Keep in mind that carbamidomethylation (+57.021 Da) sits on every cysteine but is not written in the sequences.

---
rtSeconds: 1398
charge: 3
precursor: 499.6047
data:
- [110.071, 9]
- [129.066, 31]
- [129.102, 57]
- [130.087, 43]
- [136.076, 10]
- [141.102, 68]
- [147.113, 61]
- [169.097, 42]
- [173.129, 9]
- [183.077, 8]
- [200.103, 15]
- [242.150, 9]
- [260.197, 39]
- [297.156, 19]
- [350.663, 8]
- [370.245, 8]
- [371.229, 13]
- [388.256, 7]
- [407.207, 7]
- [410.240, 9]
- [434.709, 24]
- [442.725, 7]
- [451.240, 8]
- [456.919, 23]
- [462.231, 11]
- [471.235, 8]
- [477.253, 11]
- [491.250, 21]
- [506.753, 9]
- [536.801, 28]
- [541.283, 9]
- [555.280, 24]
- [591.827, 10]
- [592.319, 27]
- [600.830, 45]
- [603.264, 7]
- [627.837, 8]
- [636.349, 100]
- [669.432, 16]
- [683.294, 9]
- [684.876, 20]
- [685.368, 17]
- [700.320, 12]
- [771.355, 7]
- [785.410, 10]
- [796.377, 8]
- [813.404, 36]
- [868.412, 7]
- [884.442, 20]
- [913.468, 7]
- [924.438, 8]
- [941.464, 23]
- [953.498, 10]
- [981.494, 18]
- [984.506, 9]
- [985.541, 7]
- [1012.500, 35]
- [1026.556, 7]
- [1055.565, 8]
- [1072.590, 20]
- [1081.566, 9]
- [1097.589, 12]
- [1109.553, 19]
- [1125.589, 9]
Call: GAPAQSCRPALQIK, probability 0.99
Modified residues: only the fixed ones; Formula: C63H109N21O19S; Error: -0.4 ppm; Cleavages seen: 8 of 13; Neutral mass: 1495.792 Da
Fragment annotation:
b2	129.066
y1-H2O	129.102
y1-NH3	130.087
AP-CO internal	141.102
y1	147.113
AP internal	169.097
AQ internal	200.103
LQ internal	242.150
y2	260.197
b4	297.156
y3-H2O	370.245
y3-NH3	371.229
y3	388.256
b5-H2O	407.207
PALQ internal	410.240
y12+++	456.919
y9++	536.801
b11++	555.280
y10-H2O++	591.827
y10-NH3++	592.319
y10++	600.830
y11-NH3++	627.837
y11++	636.349
y6	669.432
y12++	684.876
PAQSCR internal	700.320
y9-NH3	1055.565
y9	1072.590
a11	1081.566
b11	1109.553

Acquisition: Sample details: run type: standard. Tandem mass spectra were obtained by HCD. Material: synthetic peptides.